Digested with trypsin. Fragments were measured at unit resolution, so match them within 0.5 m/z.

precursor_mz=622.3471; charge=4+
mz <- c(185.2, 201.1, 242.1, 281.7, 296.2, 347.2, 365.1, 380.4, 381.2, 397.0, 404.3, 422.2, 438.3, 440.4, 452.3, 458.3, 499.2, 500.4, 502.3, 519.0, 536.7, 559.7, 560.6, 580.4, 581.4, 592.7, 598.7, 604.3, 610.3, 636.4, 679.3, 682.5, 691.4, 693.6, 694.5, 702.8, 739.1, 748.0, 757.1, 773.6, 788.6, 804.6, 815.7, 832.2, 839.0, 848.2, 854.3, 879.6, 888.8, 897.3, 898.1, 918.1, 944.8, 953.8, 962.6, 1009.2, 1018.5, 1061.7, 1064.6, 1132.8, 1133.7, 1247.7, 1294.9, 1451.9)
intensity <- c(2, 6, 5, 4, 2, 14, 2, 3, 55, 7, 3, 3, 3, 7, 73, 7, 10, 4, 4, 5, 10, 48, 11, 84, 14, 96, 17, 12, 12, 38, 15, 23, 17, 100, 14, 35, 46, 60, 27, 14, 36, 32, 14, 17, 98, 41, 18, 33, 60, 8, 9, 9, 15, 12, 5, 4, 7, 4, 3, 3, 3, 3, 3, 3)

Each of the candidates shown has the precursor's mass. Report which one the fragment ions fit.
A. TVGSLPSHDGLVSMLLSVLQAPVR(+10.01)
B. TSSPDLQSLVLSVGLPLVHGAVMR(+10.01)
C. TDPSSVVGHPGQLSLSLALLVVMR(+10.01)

TVGSLPSHDGLVSMLLSVLQAPVR(+10.01), listed as A. b and y ions matched to peaks: 20 for A, 3 for B and 4 for C.

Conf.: 0.99
Peak assignments:
693.6  y6
839.0  b17-H2O++
580.4  y5
452.3  y4
748.0  b15++
888.8  b18-H2O++
381.2  y3
739.1  b15-H2O++
848.2  b17++
879.6  y8
804.6  b16++
682.5  b14-H2O++
691.4  b14++
694.5  y6 iso1
581.4  y5 iso1
347.2  y6++
458.3  b5
397.0  y7++
201.1  b2
1009.2  b20-H2O++
1064.6  b11
185.2  y1